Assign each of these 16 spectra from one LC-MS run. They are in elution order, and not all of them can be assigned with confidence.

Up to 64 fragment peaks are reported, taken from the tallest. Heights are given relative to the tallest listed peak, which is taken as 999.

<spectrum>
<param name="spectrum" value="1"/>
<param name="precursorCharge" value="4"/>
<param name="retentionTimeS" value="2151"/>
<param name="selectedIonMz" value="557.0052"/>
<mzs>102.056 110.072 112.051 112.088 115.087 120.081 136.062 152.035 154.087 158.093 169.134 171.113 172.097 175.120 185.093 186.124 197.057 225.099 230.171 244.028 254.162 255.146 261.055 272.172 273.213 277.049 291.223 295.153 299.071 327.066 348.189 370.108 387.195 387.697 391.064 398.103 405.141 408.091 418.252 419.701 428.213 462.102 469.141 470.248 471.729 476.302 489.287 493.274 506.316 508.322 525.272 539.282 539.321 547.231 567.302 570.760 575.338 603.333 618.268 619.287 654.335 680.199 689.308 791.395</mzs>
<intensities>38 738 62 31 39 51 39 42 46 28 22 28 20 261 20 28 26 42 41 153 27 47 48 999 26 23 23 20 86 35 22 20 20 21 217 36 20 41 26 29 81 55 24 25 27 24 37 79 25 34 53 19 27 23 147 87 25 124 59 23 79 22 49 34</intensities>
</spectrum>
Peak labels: 175.120 [y1] | 470.248 [y4] | 567.302 [y5] | 654.335 [y6] | 791.395 [y7] | 418.252 [b2] | 489.287 [b3] | 603.333 [b4] | 428.213 [b6^2] | 471.729 [b7^2] | 158.093 [y1-NH3] | 295.153 [y2-NH3] | 387.195 [y7-H2O^2] | 419.701 [b6-NH3^2] | 570.760 [b9-H3PO4^2] | 619.287 [b10-H3PO4^2] | 575.338 [a4] | 102.056 [immonium E] | 110.072 [immonium H] | 112.088 [immonium R-NH3] | 230.171 [cleaved tag]
Ranked matches:
  (tmt)-STANHDSES(ph)PVHSPSAHR [good, 90%]
  (tmt)-STANHDS(ph)ESPVHSPSAHR [speculative, 5%]
Same sequence; the site is what is uncertain.

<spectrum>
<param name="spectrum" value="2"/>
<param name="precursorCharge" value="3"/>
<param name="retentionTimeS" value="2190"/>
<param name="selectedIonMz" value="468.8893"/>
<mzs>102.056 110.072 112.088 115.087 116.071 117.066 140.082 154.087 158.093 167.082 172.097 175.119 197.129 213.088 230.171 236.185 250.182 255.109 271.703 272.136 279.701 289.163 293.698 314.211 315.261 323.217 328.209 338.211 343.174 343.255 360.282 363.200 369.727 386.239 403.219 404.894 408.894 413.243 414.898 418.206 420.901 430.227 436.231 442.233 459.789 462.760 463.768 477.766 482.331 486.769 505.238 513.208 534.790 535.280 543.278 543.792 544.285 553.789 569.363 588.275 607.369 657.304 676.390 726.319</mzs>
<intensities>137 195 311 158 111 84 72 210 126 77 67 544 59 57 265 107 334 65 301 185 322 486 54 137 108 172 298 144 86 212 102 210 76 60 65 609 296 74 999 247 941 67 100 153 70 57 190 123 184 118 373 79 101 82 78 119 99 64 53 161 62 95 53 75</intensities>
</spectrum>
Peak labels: 175.119 [y1] | 289.163 [y2] | 418.206 [y3] | 505.238 [y4] | 343.255 [b1] | 250.182 [b2^2] | 293.698 [b3^2] | 158.093 [y1-NH3] | 272.136 [y2-NH3] | 588.275 [y5-CH4SO] | 482.331 [b2-NH3] | 569.363 [b3-NH3] | 328.209 [b4-H3PO4^2] | 315.261 [a1] | 436.231 [precursor-H3PO4^3] | 102.056 [immonium E] | 112.088 [immonium R-NH3] | 230.171 [cleaved tag]
Ranked matches:
  (tmt)-LRSS(ph)M(ox)SENR [good, 90%]
  (tmt)-LRS(ph)SM(ox)SENR [speculative, 5%]
Same sequence; the site is what is uncertain.

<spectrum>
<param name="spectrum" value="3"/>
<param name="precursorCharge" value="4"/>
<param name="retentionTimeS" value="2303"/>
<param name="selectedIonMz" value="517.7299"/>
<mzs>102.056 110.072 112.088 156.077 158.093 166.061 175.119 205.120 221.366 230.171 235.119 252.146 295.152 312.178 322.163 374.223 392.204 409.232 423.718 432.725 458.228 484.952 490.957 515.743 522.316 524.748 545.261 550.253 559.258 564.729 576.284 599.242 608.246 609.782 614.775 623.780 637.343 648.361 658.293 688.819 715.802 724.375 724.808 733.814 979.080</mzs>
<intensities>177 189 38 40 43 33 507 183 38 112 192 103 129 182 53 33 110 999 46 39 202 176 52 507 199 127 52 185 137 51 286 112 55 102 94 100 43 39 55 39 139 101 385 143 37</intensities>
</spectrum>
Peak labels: 175.119 [y1] | 312.178 [y2] | 409.232 [y3] | 205.120 [y3^2] | 522.316 [y4] | 637.343 [y5] | 724.375 [y6] | 374.223 [b2] | 576.284 [b4] | 423.718 [b7^2] | 564.729 [b9^2] | 608.246 [b10^2] | 158.093 [y1-NH3] | 295.152 [y2-NH3] | 392.204 [y3-NH3] | 458.228 [b8-H3PO4^2] | 515.743 [b9-H3PO4^2] | 559.258 [b10-H3PO4^2] | 599.242 [b10-H2O^2] | 623.780 [b11-H3PO4^2] | 724.808 [b13-H3PO4^2] | 235.119 [internal PH] | 102.056 [immonium E] | 110.072 [immonium H] | 112.088 [immonium R-NH3] | 230.171 [cleaved tag]
Ranked matches:
  (tmt)-GSSDGRGS(ph)DSESDLPHR [good, 95%]

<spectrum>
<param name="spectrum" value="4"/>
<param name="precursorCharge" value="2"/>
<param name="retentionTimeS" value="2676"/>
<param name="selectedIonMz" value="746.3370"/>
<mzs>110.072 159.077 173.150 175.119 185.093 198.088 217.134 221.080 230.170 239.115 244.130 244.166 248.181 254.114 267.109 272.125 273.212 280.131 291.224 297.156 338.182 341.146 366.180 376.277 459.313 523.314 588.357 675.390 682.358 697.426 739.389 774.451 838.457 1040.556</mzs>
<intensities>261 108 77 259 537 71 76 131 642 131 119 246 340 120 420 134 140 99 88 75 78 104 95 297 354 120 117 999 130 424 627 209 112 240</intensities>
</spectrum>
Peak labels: 376.277 [y1] | 523.314 [y2] | 739.389 [y4] | 838.457 [y5] | 185.093 [b2] | 272.125 [b3] | 459.313 [y2-CH4SO] | 588.357 [y3-CH4SO] | 675.390 [y4-CH4SO] | 254.114 [b3-H2O] | 341.146 [b4-H3PO4] | 244.130 [a3] | 230.170 [cleaved tag]
Ranked matches:
  (ac)-AASS(ph)SQVSEM(ox)K(tmt) [tentative, 50%]
  (ac)-AASSS(ph)QVSEM(ox)K(tmt) [tentative, 40%]
  (ac)-AAS(ph)SSQVSEM(ox)K(tmt) [speculative, 5%]
Same sequence; the site is what is uncertain.

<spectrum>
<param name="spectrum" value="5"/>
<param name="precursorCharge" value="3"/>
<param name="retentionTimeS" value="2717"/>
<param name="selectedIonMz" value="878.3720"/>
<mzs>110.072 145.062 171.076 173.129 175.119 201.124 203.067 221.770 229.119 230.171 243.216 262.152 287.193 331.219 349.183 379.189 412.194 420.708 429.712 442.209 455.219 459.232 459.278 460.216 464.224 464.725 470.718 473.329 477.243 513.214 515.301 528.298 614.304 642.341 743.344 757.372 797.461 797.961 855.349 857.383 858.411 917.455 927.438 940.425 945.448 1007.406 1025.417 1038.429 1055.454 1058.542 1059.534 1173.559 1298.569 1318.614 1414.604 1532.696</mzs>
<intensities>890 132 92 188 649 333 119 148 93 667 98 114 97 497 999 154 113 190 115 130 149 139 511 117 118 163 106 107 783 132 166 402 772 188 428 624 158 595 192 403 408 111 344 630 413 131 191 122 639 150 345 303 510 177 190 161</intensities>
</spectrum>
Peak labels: 175.119 [y1] | 262.152 [y2] | 349.183 [y3] | 477.243 [y4] | 614.304 [y5] | 743.344 [y6] | 857.383 [y7] | 331.219 [b1] | 459.278 [b2] | 855.349 [b5] | 459.232 [y4-H2O] | 460.216 [y4-NH3] | 940.425 [y8-CH4SO] | 1055.454 [y9-CH4SO] | 1298.569 [y12-CH4SO] | 528.298 [b3-H3PO4] | 642.341 [b4-H3PO4] | 757.372 [b5-H3PO4] | 858.411 [b6-H3PO4] | 945.448 [b7-H3PO4] | 1025.417 [b7-H2O] | 1058.542 [b8-H3PO4] | 1173.559 [b9-H3PO4] | 145.062 [internal SG] | 173.129 [internal SL-CO] | 201.124 [internal SL] | 203.067 [internal DS] | 229.119 [internal LD] | 110.072 [immonium H] | 230.171 [cleaved tag]
Ranked matches:
  (tmt)-TQS(ph)NDTSLDSGVDM(ox)NEHQSSR [firm, 99%]

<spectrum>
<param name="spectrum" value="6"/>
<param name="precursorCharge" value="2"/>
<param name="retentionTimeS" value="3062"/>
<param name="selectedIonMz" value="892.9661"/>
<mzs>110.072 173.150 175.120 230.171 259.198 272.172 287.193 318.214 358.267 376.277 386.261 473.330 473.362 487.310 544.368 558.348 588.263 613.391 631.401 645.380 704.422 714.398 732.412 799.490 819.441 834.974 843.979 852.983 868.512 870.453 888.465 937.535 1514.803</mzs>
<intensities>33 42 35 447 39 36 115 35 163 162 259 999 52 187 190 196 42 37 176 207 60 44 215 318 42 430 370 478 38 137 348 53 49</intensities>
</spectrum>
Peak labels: 376.277 [y1] | 473.330 [y2] | 544.368 [y3] | 631.401 [y4] | 799.490 [y6] | 287.193 [b1] | 386.261 [b2] | 487.310 [b3] | 558.348 [b4] | 645.380 [b5] | 732.412 [b6] | 819.441 [b7] | 613.391 [y4-H2O] | 868.512 [y7-H3PO4] | 714.398 [b6-H2O] | 888.465 [b8-H3PO4] | 259.198 [a1] | 358.267 [a2] | 704.422 [a6] | 843.979 [precursor-H3PO4^2] | 230.171 [cleaved tag]
Ranked matches:
  (tmt)-GVTASSSS(ph)PASAPK(tmt) [firm, 99%]

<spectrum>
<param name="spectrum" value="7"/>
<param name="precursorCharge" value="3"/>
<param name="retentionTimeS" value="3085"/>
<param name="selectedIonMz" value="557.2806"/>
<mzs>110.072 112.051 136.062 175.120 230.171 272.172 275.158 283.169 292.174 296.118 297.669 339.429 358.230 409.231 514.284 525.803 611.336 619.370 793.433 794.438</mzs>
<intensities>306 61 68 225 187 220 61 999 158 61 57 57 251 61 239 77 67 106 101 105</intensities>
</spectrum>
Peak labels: 175.120 [y1] | 272.172 [y2] | 409.231 [y3] | 619.370 [y5] | 793.433 [y7] | 358.230 [b1] | 514.284 [b3-H3PO4] | 611.336 [b4-H3PO4] | 110.072 [immonium H] | 230.171 [cleaved tag]
Ranked matches:
  (tmt)-QSS(ph)PPASSPIHPR [fair, 75%]
  (tmt)-QS(ph)SPPASSPIHPR [speculative, 20%]
Same sequence; the site is what is uncertain.

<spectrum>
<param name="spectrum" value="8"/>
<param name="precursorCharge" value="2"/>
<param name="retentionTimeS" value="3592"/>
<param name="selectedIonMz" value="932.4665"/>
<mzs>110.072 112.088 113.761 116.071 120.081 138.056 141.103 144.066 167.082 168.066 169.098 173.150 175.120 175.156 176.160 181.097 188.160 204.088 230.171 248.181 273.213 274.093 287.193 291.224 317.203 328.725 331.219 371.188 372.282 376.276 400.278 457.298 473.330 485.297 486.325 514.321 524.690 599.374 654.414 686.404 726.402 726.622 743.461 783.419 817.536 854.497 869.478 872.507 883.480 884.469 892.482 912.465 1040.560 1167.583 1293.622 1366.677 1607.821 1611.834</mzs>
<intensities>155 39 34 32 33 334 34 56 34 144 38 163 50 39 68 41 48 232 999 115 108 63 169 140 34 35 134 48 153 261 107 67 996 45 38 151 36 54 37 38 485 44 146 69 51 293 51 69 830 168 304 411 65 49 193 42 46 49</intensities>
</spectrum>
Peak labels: 376.276 [y1] | 473.330 [y2] | 287.193 [b1] | 400.278 [b2] | 457.298 [b3] | 514.321 [b4] | 726.402 [b6] | 783.419 [b7] | 912.465 [b8] | 1167.583 [b11] | 599.374 [y4-H3PO4] | 686.404 [y5-H3PO4] | 854.497 [y7-H3PO4] | 1040.560 [y9-H3PO4] | 1366.677 [y13-H3PO4] | 1293.622 [b13-H3PO4] | 372.282 [a2] | 486.325 [a4] | 884.469 [a8] | 883.480 [precursor-H3PO4^2] | 141.103 [internal PA-CO] | 169.098 [internal PA] | 230.171 [cleaved tag]
Ranked matches:
  (tmt)-GLGGPDGEPASGS(ph)PK(tmt) [firm, 99%]

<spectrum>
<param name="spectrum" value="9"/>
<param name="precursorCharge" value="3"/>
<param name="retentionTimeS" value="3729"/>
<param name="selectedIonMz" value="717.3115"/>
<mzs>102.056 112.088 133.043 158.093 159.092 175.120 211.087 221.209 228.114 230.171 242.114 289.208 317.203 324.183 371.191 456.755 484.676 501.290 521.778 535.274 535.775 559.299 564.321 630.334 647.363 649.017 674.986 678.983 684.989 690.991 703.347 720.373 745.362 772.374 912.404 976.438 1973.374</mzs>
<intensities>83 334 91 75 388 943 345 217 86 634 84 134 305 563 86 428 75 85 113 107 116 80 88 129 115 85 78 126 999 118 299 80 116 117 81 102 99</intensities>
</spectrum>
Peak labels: 175.120 [y1] | 647.363 [y6] | 324.183 [y6^2] | 317.203 [b1] | 501.290 [b3] | 703.347 [b5] | 158.093 [y1-NH3] | 559.299 [y5-NH3] | 630.334 [y6-NH3] | 745.362 [y7-NH3] | 976.438 [y9-NH3] | 772.374 [b6-H3PO4] | 289.208 [a1] | 112.088 [immonium R-NH3] | 133.043 [immonium C(cam)] | 159.092 [immonium W] | 230.171 [cleaved tag]
Ranked matches:
  (tmt)-SPSSDS(ph)WTC(cam)ADASTGRR [fair, 75%]
  (tmt)-SPSSDSWT(ph)C(cam)ADASTGRR [speculative, 10%]
Same sequence; the site is what is uncertain.

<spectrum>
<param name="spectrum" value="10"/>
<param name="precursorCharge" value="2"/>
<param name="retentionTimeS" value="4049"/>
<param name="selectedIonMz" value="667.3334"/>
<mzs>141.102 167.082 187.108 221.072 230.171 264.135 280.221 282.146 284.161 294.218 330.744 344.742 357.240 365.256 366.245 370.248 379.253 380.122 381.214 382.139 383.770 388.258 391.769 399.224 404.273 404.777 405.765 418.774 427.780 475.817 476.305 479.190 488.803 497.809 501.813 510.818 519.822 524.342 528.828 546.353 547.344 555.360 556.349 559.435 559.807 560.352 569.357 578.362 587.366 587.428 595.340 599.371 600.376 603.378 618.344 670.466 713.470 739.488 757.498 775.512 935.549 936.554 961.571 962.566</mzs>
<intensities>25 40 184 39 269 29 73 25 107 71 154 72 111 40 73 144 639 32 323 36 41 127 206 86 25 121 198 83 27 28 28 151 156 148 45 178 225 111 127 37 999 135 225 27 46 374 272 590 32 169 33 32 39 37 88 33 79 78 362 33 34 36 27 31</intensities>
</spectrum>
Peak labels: 382.139 [y3] | 479.190 [y4] | 587.428 [b1] | 187.108 [y2-H3PO4] | 284.161 [y3-H3PO4] | 381.214 [y4-H3PO4] | 670.466 [b2-H2O] | 757.498 [b3-H3PO4] | 427.780 [b4-H3PO4^2] | 476.305 [b5-H3PO4^2] | 559.807 [b6-H3PO4^2] | 559.435 [a1] | 618.344 [precursor-H3PO4^2] | 230.171 [cleaved tag]
Ranked matches:
  (tmt)-K(tmt)TS(ph)PPS(ph)V [firm, 98%]

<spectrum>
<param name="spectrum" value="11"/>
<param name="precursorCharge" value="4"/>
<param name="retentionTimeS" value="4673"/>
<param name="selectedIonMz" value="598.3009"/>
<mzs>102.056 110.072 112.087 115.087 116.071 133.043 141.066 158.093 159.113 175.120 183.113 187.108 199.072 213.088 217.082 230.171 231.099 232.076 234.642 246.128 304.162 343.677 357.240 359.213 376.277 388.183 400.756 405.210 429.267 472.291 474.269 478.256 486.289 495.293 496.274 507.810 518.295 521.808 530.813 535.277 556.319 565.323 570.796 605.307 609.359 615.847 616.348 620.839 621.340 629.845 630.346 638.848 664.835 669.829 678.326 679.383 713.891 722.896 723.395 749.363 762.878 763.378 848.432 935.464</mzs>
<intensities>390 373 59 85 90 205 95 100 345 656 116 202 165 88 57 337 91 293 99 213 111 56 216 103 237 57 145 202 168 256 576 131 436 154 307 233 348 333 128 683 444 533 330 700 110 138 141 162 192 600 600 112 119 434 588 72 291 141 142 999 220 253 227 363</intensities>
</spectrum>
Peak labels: 175.120 [y1] | 304.162 [y2] | 405.210 [y3] | 518.295 [y4] | 678.326 [y5] | 749.363 [y6] | 848.432 [y7] | 935.464 [y8] | 478.256 [b5^2] | 535.277 [b6^2] | 570.796 [b7^2] | 158.093 [y1-NH3] | 388.183 [y3-NH3] | 357.240 [b3-H3PO4^2] | 400.756 [b4-H3PO4^2] | 429.267 [b5-H3PO4^2] | 486.289 [b6-H3PO4^2] | 521.808 [b7-H3PO4^2] | 565.323 [b8-H3PO4^2] | 605.307 [b8-H2O^2] | 629.845 [b9-H3PO4^2] | 669.829 [b9-H2O^2] | 679.383 [b10-H3PO4^2] | 722.896 [b11-H3PO4^2] | 762.878 [b11-H2O^2] | 763.378 [b11-NH3^2] | 159.113 [internal VS-CO] | 187.108 [internal VS] | 199.072 [internal SE-H2O] | 213.088 [internal TE-H2O] | 217.082 [internal SE] | 231.099 [internal TE] | 232.076 [internal AC(cam)] | 102.056 [immonium E] | 112.087 [immonium R-NH3] | 133.043 [immonium C(cam)] | 230.171 [cleaved tag] | 630.346 [b9-H3PO4^2+i] | 723.395 [b11-H3PO4^2+i]
Ranked matches:
  (tmt)-K(tmt)GS(ph)SGNASEVSVAC(cam)LTER [good, 90%]
  (tmt)-K(tmt)GSS(ph)GNASEVSVAC(cam)LTER [speculative, 5%]
Same sequence; the site is what is uncertain.

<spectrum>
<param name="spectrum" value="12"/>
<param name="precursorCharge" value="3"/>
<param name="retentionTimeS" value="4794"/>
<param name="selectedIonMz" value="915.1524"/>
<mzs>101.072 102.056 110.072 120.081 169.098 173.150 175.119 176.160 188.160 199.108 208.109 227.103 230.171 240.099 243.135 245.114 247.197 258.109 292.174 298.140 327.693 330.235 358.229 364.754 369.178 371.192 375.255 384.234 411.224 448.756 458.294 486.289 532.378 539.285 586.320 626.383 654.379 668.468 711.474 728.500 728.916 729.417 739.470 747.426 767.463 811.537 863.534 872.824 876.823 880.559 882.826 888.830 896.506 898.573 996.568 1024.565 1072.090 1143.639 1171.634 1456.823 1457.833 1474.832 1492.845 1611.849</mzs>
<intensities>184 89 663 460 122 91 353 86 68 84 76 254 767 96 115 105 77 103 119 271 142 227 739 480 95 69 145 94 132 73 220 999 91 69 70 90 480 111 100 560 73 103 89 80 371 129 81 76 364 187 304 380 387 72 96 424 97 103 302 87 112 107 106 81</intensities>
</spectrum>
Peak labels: 175.119 [y1] | 532.378 [y2] | 728.500 [y4] | 364.754 [y4^2] | 358.229 [b1] | 486.289 [b2] | 654.379 [b4] | 767.463 [b5] | 896.506 [b6] | 1024.565 [b7] | 1171.634 [b8] | 711.474 [y4-NH3] | 811.537 [y5-H3PO4] | 898.573 [y6-H3PO4] | 1474.832 [y12-H3PO4] | 330.235 [a1] | 458.294 [a2] | 626.383 [a4] | 739.470 [a5] | 996.568 [a7] | 1143.639 [a8] | 169.098 [internal PA] | 199.108 [internal PE-CO] | 227.103 [internal PE] | 240.099 [internal EQ-H2O] | 243.135 [internal LE] | 258.109 [internal EQ] | 298.140 [internal PEA] | 369.178 [internal PEAA] | 371.192 [internal LEQ] | 411.224 [internal PALE] | 539.285 [internal PALEQ] | 101.072 [immonium Q] | 102.056 [immonium E] | 110.072 [immonium H] | 120.081 [immonium F] | 230.171 [cleaved tag]
Ranked matches:
  (tmt)-QQPALEQFPEAAAHST(ph)PVK(tmt)R [firm, 98%]

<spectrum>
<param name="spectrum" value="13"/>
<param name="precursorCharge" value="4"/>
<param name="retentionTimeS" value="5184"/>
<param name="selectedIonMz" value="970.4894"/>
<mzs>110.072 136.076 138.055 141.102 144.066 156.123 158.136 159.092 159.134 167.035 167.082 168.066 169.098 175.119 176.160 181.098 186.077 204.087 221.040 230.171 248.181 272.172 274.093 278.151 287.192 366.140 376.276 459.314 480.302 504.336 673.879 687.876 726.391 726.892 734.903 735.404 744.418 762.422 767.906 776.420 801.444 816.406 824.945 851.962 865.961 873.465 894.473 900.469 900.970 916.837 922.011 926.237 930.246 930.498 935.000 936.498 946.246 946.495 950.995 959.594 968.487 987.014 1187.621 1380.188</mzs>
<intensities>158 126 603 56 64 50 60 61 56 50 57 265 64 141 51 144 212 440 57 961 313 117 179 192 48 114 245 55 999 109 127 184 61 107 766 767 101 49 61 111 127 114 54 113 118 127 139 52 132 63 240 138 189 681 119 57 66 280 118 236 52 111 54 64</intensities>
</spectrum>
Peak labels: 376.276 [y1] | 504.336 [y2] | 762.422 [y4] | 734.903 [y10^2] | 287.192 [b1] | 959.594 [b5] | 480.302 [b5^2] | 687.876 [b9^2] | 744.418 [b10^2] | 801.444 [b11^2] | 865.961 [b12^2] | 894.473 [b13^2] | 726.391 [y10-NH3^2] | 776.420 [y11-H3PO4^2] | 816.406 [y11-H2O^2] | 824.945 [y12-H3PO4^2] | 459.314 [a3] | 230.171 [cleaved tag] | 726.892 [y10-NH3^2+i] | 735.404 [y10^2+i]
Ranked matches:
  (tmt)-GSLK(tmt)DPTGC(cam)LNEGM(ox)TPPT(ph)PPRNLEEEQK(tmt) [good, 90%]

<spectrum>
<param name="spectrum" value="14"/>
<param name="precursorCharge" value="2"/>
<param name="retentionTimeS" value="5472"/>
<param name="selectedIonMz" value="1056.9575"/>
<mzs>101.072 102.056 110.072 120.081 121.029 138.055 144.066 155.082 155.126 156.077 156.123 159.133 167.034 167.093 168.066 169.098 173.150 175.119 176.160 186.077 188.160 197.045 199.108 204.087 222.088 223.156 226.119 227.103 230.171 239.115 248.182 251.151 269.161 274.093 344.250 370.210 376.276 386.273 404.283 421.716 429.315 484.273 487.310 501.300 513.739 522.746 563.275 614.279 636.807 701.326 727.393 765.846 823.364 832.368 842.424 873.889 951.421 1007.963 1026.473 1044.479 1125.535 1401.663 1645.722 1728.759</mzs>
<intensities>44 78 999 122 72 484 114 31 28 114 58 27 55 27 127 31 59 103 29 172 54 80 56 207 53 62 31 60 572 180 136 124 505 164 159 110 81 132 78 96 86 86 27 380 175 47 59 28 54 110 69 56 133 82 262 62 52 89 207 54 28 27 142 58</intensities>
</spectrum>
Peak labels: 269.161 [y2] | 370.210 [y3] | 614.279 [y5] | 386.273 [b1] | 501.300 [b2] | 727.393 [b4] | 842.424 [b5] | 251.151 [y2-H2O] | 484.273 [b2-NH3] | 1026.473 [b7-H3PO4] | 513.739 [b7-H3PO4^2] | 1125.535 [b8-H3PO4] | 563.275 [b8-H3PO4^2] | 636.807 [b9-H3PO4^2] | 1401.663 [b10-H3PO4] | 701.326 [b10-H3PO4^2] | 765.846 [b11-H3PO4^2] | 1645.722 [b12-H3PO4] | 823.364 [b12-H3PO4^2] | 873.889 [b13-H3PO4^2] | 1007.963 [precursor-H3PO4^2] | 199.108 [internal PE-CO] | 227.103 [internal PE] | 239.115 [internal TH] | 102.056 [immonium E] | 110.072 [immonium H] | 120.081 [immonium F] | 230.171 [cleaved tag]
Ranked matches:
  (tmt)-RDPEDS(ph)DVFEEDTHL [firm, 99%]

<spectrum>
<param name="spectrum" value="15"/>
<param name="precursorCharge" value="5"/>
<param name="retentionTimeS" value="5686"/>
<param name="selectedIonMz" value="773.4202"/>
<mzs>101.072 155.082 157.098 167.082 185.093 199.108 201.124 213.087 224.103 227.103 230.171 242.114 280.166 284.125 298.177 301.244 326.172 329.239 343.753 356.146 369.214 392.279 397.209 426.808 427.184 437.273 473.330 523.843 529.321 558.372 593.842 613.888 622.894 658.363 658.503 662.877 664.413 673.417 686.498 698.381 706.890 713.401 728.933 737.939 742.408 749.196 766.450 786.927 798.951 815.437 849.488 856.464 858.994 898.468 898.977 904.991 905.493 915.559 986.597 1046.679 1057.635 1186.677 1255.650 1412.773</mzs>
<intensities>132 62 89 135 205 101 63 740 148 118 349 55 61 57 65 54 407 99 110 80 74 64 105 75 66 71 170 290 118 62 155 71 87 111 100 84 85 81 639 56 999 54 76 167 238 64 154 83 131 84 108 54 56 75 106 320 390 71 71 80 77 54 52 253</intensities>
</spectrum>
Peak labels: 473.330 [y2] | 915.559 [y6] | 986.597 [y7] | 1057.635 [y8] | 529.321 [y8^2] | 1186.677 [y9] | 593.842 [y9^2] | 658.363 [y10^2] | 1412.773 [y11] | 706.890 [y11^2] | 742.408 [y12^2] | 798.951 [y13^2] | 856.464 [y14^2] | 904.991 [y15^2] | 329.239 [b1] | 686.498 [b2] | 343.753 [b2^2] | 392.279 [b3^2] | 786.927 [b10^2] | 815.437 [b11^2] | 698.381 [y11-NH3^2] | 1046.679 [b6-H3PO4] | 523.843 [b6-H3PO4^2] | 622.894 [b8-H3PO4^2] | 662.877 [b8-H2O^2] | 673.417 [b9-H3PO4^2] | 713.401 [b9-H2O^2] | 737.939 [b10-H3PO4^2] | 766.450 [b11-H3PO4^2] | 898.468 [b13-H2O^2] | 301.244 [a1] | 658.503 [a2] | 155.082 [internal GP] | 157.098 [internal PS-CO] | 167.082 [internal PS-H2O] | 185.093 [internal PS] | 199.108 [internal PT] | 201.124 [internal SL] | 213.087 [internal PD] | 224.103 [internal GPS-H2O] | 227.103 [internal PE] | 242.114 [internal GPS] | 280.166 [internal PSL-H2O] | 284.125 [internal EGP] | 298.177 [internal PSL] | 326.172 [internal PDL] | 356.146 [internal PEE] | 397.209 [internal PDLA] | 427.184 [internal APEE] | 101.072 [immonium Q] | 230.171 [cleaved tag] | 898.977 [b13-H2O^2+i] | 905.493 [y15^2+i]
Ranked matches:
  (tmt)-VK(tmt)PPPS(ph)PTTEGPSLQPDLAPEEAAGTQRPK(tmt) [firm, 98%]

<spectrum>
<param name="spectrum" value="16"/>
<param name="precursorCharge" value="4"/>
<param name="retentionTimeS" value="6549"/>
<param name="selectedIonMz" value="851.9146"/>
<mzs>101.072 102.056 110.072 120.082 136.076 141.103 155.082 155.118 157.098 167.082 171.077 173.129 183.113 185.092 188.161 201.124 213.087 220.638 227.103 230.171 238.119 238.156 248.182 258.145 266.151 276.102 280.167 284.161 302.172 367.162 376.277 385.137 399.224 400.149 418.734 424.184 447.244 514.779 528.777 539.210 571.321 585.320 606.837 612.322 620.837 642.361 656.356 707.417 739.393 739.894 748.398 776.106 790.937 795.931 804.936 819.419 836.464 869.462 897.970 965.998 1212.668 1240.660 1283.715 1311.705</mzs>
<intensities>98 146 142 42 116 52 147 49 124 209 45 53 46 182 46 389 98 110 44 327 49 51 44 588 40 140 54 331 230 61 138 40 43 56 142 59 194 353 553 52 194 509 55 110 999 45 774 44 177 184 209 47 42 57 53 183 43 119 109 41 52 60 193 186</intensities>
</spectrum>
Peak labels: 400.149 [y3] | 707.417 [b4] | 836.464 [b5] | 418.734 [b5^2] | 447.244 [b6^2] | 528.777 [b7^2] | 585.320 [b8^2] | 1240.660 [b9] | 620.837 [b9^2] | 1311.705 [b10] | 656.356 [b10^2] | 748.398 [b12^2] | 804.936 [b13^2] | 869.462 [b14^2] | 897.970 [b15^2] | 201.124 [y2-H3PO4] | 302.172 [y3-H3PO4] | 612.322 [b9-NH3^2] | 739.393 [b12-H2O^2] | 795.931 [b13-H2O^2] | 965.998 [b17-H2O^2] | 1212.668 [a9] | 1283.715 [a10] | 155.082 [internal GP] | 157.098 [internal PS-CO] | 167.082 [internal PS-H2O] | 185.092 [internal PS] | 213.087 [internal PD] | 276.102 [internal QM(ox)] | 367.162 [internal PGPD] | 385.137 [internal PDGD] | 424.184 [internal PGPDG] | 539.210 [internal PGPDGD] | 101.072 [immonium Q] | 102.056 [immonium E] | 110.072 [immonium H] | 136.076 [immonium Y] | 230.171 [cleaved tag] | 739.894 [b12-H2O^2+i]
Ranked matches:
  (tmt)-RPSHEGYLAAPSLEGPGPDGDGQM(ox)QLVTS(ph)L [good, 85%]

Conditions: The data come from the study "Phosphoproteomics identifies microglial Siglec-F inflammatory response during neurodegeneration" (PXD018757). The sample was taken from Mus musculus. Sample conditions: method: TMT labelled, phosphopeptide enrichment, LC-MS/MS. enzyme=trypsin. Fragmentation technique: HCD.